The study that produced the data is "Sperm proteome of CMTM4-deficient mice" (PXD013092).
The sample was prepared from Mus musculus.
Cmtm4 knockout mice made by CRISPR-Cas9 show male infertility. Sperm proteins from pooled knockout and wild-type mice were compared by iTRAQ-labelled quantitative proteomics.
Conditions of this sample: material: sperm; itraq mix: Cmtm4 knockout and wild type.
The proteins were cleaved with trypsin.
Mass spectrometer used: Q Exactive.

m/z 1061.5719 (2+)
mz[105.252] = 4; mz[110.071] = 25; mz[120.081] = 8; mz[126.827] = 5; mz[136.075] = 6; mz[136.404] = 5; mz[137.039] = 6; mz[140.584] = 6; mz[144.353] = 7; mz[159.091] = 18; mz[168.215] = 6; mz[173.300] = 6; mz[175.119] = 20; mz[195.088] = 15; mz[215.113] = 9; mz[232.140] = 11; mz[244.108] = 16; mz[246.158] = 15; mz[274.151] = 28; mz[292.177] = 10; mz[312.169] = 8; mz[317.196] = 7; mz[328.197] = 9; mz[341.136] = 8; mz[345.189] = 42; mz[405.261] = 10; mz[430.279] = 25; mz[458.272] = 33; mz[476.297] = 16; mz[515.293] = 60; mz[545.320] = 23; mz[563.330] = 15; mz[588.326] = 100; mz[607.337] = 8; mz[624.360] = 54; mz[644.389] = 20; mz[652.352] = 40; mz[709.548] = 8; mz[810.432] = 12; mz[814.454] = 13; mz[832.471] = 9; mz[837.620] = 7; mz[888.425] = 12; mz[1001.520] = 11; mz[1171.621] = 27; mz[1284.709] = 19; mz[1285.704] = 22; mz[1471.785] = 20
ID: [iTRAQ4plex]-EALGHWLGLLNADGWIGR
Confidence in the match: firm
Modifications: an iTRAQ 4-plex tag on the N-terminus
Theoretical neutral mass: 2121.1241 Da
Error: +2.4 ppm
Explained intensity: 72%
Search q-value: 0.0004
Order taken from the database: G8-L9, N11-D13, G14-I16
Peak identities:
mz[105.252] = 4 [none]; mz[110.071] = 25 [Imm-H]; mz[120.081] = 8 [none]; mz[126.827] = 5 [none]; mz[136.075] = 6 [none]; mz[136.404] = 5 [none]; mz[137.039] = 6 [none]; mz[140.584] = 6 [none]; mz[144.353] = 7 [none]; mz[159.091] = 18 [Imm-W]; mz[168.215] = 6 [none]; mz[173.300] = 6 [none]; mz[175.119] = 20 [y1]; mz[195.088] = 15 [internal GH]; mz[215.113] = 9 [y2-NH3]; mz[232.140] = 11 [y2]; mz[244.108] = 16 [internal GW]; mz[246.158] = 15 [a1]; mz[274.151] = 28 [b1]; mz[292.177] = 10 [none]; mz[312.169] = 8 [none]; mz[317.196] = 7 [a2]; mz[328.197] = 9 [y3-NH3]; mz[341.136] = 8 [none]; mz[345.189] = 42 [b2]; mz[405.261] = 10 [none]; mz[430.279] = 25 [a3]; mz[458.272] = 33 [b3]; mz[476.297] = 16 [none]; mz[515.293] = 60 [b4]; mz[545.320] = 23 [none]; mz[563.330] = 15 [none]; mz[588.326] = 100 [y5]; mz[607.337] = 8 [none]; mz[624.360] = 54 [a5]; mz[644.389] = 20 [none]; mz[652.352] = 40 [b5]; mz[709.548] = 8 [none]; mz[810.432] = 12 [none]; mz[814.454] = 13 [none]; mz[832.471] = 9 [none]; mz[837.620] = 7 [none]; mz[888.425] = 12 [y8]; mz[1001.520] = 11 [y9]; mz[1171.621] = 27 [y11]; mz[1284.709] = 19 [y12]; mz[1285.704] = 22 [y12 isotope]; mz[1471.785] = 20 [none]